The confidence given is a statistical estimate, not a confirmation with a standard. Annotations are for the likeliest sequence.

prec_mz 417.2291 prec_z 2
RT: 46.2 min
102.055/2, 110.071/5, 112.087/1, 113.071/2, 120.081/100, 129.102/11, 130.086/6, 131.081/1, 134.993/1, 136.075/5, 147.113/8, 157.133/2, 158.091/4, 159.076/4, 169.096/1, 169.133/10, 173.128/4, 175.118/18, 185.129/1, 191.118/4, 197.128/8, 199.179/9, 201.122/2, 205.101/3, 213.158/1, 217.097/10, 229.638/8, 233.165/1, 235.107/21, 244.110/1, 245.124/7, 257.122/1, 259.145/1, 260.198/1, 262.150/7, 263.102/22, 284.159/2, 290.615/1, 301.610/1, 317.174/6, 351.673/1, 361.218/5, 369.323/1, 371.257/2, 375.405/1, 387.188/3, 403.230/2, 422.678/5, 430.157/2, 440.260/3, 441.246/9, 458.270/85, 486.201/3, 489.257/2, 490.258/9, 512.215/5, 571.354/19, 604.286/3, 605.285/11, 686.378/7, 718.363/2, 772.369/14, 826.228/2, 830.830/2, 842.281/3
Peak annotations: y1 at 175.118 | y2 at 262.150 | y3 at 361.218 | y4 at 458.270 | y4++ at 229.638 | y5 at 571.354 | y6 at 686.378 | b2 at 263.102 | y1-NH3 at 158.091 | y2-NH3 at 245.124 | y4-H2O at 440.260 | y4-NH3 at 441.246 | a2 at 235.107 | int(PV-CO) at 169.133 | int(PV) at 197.128 | int(PVS) at 284.159 | R-NH3 immonium at 112.087 | F immonium at 120.081
Possible sequences:
* FDIPVSR (99%)
Elemental formula: C38H60N10O11 | Intensity explained: 67% | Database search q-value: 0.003 | Protein: Arginine deiminase (arcA, A0AA87TEY8) | Observed mass: 832.444 Da | Specificity: one end was not made by the enzyme | Order not fixed by the main ion series: none

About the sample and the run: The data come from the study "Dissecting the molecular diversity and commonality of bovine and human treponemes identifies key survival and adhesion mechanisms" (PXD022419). The sample: material: cell pellet. Digestion was done with trypsin. Acquisition was done on Q Exactive.